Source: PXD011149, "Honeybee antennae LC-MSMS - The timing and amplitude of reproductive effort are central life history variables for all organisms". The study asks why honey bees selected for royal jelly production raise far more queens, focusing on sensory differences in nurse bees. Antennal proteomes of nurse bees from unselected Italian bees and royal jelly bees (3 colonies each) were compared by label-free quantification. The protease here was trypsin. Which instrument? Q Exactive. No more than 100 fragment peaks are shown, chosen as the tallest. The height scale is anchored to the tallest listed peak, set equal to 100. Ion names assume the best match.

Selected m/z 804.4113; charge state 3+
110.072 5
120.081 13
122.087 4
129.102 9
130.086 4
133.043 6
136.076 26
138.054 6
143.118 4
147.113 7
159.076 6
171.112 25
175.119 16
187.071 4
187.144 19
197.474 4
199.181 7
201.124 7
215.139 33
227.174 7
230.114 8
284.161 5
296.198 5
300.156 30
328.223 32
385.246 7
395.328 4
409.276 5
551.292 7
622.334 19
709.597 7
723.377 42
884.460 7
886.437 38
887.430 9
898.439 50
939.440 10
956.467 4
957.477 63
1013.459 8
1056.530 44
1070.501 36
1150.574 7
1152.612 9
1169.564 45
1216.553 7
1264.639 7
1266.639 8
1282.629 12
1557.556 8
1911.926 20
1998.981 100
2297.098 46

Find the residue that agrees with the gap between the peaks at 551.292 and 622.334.
The match is alanine (A): gap 71.042, residue mass 71.037.

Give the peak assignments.
175.119 is y1 +R, 551.292 is y4 +FQT, 622.334 is y5 +A, 723.377 is y6 +T, 886.437 is y7 +Y, 957.477 is y8 +A, 1056.530 is y9 +V, 1911.926 is y16, 956.467 is y16 2+, 1998.981 is y17 +S, 171.112 is b2 +IG, 300.156 is b3 +E, 884.460 is b8, 143.118 is a2, 159.076 is GE-CO internal, 187.071 is GE internal, 187.144 is LT-CO internal, 201.124 is LS internal, 215.139 is LT internal, 230.114 is QT internal, 120.081 is Imm-F, 133.043 is Imm-C(cam), 136.076 is Imm-Y

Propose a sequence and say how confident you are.
IGELSNNRPLTC(cam)VAYTAFQTR (confident)

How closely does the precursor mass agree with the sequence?
Error in ppm: +2.4 (calculated m/z 804.4094).

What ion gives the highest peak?
The identity of the m/z 1998.981 peak is y17: the last 17 residues (SNNRPLTCVAYTAFQTR), charge 1+.

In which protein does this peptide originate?
Phosphodiesterase (411288, A0A7M7R5E3), residues 646 to 666.